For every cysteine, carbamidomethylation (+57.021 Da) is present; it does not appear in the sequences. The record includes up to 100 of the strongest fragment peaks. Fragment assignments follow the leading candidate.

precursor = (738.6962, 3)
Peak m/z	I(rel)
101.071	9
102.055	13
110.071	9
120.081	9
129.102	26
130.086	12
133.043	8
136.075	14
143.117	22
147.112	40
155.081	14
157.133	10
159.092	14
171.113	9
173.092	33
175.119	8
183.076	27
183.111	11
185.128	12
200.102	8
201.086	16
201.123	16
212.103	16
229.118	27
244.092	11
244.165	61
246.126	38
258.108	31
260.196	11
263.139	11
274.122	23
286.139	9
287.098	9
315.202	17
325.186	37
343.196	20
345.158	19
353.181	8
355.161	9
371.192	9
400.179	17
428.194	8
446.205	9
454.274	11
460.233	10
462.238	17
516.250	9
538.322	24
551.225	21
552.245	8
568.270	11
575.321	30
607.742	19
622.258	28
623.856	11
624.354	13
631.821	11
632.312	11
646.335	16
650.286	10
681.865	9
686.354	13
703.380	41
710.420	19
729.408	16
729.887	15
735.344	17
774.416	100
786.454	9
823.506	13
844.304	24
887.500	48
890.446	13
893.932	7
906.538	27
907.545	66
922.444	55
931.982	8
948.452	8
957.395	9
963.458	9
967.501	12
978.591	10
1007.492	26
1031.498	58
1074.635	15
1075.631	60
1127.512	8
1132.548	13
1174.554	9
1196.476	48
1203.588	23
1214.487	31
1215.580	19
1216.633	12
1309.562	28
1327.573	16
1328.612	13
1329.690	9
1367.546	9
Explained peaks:
- imm Q, 101.071
- a1, 102.055
- imm H, 110.071
- y1-H2O, 129.102
- y1-NH3, 130.086
- y1, 147.112
- a2, 173.092
- b2-H2O, 183.076
- b2, 201.086
- y2, 244.165
- b3, 258.108
- y3, 315.202
- a4, 343.196
- b4-H2O, 353.181
- b4, 371.192
- y4, 462.238
- y5, 575.321
- y6-NH3, 686.354
- y6, 703.380
- y7-CH4SO, 710.420
- y7, 774.416
- y8-CH4SO, 823.506
- y8, 887.500
- y18-CH4SO 2+, 890.446
- y17 2+, 893.932
- y18 2+, 922.444
- y20 2+, 1007.492
- b13-H2O, 1196.476
- b13, 1214.487
- b14-H2O, 1309.562
- b14, 1327.573
Assignment: EAGIGSSSHSADDILAQLM[Oxidation]APK
Confidence: confident, 99%
Alternatives: nothing close
Molecular formula: C92H152N26O35S; Explained intensity: 43%; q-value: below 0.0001

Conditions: Digestion enzyme: trypsin. For these measurements the instrument was Orbitrap Exploris 480 and fragmentation was done by HCD.